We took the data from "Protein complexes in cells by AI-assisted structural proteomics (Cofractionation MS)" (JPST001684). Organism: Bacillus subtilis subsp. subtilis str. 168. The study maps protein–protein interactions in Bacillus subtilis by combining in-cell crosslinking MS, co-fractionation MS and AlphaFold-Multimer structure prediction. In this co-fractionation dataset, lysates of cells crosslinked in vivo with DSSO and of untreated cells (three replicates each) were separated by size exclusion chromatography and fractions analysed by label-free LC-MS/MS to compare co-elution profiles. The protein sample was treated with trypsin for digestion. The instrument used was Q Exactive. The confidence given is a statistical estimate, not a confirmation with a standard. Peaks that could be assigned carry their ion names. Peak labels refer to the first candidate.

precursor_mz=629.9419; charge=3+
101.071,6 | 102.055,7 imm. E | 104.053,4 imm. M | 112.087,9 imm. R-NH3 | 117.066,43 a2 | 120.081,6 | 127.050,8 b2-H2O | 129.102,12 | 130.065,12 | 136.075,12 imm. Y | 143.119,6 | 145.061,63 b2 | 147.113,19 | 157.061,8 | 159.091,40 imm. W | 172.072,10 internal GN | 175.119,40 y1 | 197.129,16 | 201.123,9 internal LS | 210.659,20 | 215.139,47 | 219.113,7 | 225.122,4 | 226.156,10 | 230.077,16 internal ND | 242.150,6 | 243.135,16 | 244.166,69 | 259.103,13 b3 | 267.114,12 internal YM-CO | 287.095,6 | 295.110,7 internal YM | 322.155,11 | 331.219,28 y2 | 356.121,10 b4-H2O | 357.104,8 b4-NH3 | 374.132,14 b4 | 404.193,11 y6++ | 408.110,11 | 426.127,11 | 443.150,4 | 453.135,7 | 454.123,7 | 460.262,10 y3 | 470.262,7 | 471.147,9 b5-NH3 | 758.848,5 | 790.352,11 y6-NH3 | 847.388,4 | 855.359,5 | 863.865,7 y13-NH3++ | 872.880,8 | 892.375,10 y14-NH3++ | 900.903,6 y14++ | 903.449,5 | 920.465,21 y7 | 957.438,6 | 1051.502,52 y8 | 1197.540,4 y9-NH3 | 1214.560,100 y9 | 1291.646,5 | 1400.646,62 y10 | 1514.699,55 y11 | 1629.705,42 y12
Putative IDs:
1) SGNDNWYMLSMEERR: 99%
Mods: none; Monoisotopic mass: 1886.8040 Da; Error: -0.1 ppm; Matched intensity: 67%; Cleavages seen: 12 of 14; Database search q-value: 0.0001; Protein match: Coproheme decarboxylase (chdC, P39645); Observed mass: 1886.804 Da; Residues whose order the peaks leave open: S10-E12